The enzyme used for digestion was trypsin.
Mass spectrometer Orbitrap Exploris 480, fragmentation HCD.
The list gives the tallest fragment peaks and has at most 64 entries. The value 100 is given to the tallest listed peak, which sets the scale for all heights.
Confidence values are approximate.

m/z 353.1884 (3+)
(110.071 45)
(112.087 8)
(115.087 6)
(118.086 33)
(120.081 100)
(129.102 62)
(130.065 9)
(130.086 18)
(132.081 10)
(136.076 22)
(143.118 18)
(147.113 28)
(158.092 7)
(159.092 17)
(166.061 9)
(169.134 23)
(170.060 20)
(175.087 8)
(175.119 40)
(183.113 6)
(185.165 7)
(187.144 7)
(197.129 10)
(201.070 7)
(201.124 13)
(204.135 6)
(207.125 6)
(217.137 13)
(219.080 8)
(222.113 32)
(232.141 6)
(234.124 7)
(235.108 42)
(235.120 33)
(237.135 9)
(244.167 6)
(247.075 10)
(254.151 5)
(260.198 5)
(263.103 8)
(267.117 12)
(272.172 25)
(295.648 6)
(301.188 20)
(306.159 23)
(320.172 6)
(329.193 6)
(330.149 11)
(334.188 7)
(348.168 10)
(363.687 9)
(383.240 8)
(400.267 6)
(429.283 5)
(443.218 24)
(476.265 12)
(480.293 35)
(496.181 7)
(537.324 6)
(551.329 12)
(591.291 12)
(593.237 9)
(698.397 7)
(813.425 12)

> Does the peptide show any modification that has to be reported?
Nope.

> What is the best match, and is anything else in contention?
IMDFAPHVK
Match probability: 99%

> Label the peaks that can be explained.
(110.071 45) imm. H
(112.087 8) unknown
(115.087 6) unknown
(118.086 33) unknown
(120.081 100) imm. F
(129.102 62) y1-H2O
(130.065 9) unknown
(130.086 18) y1-NH3
(132.081 10) unknown
(136.076 22) unknown
(143.118 18) unknown
(147.113 28) y1
(158.092 7) unknown
(159.092 17) unknown
(166.061 9) unknown
(169.134 23) unknown
(170.060 20) unknown
(175.087 8) unknown
(175.119 40) unknown
(183.113 6) unknown
(185.165 7) unknown
(187.144 7) unknown
(197.129 10) unknown
(201.070 7) unknown
(201.124 13) unknown
(204.135 6) unknown
(207.125 6) unknown
(217.137 13) a2
(219.080 8) unknown
(222.113 32) unknown
(232.141 6) unknown
(234.124 7) unknown
(235.108 42) unknown
(235.120 33) unknown
(237.135 9) unknown
(244.167 6) unknown
(247.075 10) unknown
(254.151 5) unknown
(260.198 5) unknown
(263.103 8) unknown
(267.117 12) unknown
(272.172 25) unknown
(295.648 6) unknown
(301.188 20) unknown
(306.159 23) unknown
(320.172 6) unknown
(329.193 6) unknown
(330.149 11) unknown
(334.188 7) internal PHV
(348.168 10) unknown
(363.687 9) unknown
(383.240 8) y3
(400.267 6) unknown
(429.283 5) unknown
(443.218 24) unknown
(476.265 12) unknown
(480.293 35) y4
(496.181 7) unknown
(537.324 6) unknown
(551.329 12) y5
(591.291 12) unknown
(593.237 9) unknown
(698.397 7) y6
(813.425 12) y7

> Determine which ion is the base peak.
Assignment for m/z 120.081: imm. F, i.e. the immonium ion of phenylalanine.

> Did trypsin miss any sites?
No missed sites.

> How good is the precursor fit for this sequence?
The calculated value is m/z 353.1882, and the resulting error is +0.7 ppm.

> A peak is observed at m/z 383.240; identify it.
The ion observed at m/z 383.240 is y3. It represents the last 3 residues (HVK), charge 1+.